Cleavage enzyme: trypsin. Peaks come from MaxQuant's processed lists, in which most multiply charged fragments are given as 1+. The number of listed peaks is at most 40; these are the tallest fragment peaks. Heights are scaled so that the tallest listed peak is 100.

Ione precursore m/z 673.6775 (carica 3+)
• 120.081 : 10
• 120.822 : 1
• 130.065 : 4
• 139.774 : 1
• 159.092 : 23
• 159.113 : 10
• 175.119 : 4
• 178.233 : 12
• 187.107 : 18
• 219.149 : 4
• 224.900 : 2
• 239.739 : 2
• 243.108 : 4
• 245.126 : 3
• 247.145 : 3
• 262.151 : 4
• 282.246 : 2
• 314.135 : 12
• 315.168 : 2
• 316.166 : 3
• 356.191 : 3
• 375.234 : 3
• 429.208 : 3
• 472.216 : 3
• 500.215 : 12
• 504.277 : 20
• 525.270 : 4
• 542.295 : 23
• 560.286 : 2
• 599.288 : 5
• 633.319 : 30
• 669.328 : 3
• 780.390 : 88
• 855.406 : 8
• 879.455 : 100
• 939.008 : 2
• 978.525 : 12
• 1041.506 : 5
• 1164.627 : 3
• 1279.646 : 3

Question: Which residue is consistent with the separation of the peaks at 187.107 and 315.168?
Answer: Difference 128.061, in line with glutamine (Q) (residue mass 128.059).

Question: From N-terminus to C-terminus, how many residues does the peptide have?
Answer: 17 amino acid residues.

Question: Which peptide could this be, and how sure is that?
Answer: SVQNLPTDWVVFEEISR
Match confidence: 0.99
Could also be: none

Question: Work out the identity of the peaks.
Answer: 175.119 (y1) | 262.151 (y2) | 375.234 (y3) | 504.277 (y4) | 633.319 (y5) | 780.390 (y6) | 879.455 (y7) | 978.525 (y8) | 1279.646 (y10) | 187.107 (b2) | 315.168 (b3) | 429.208 (b4) | 542.295 (b5) | 1041.506 (b9) | 245.126 (y2-NH3) | 525.270 (b5-NH3) | 159.113 (a2) | 219.149 (VF-CO internal) | 243.108 (QN internal) | 247.145 (VF internal) | 314.135 (PTD internal) | 356.191 (QNL internal) | 500.215 (PTDW internal) | 120.081 (F immonium) | 159.092 (W immonium)

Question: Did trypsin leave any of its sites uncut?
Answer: None were missed.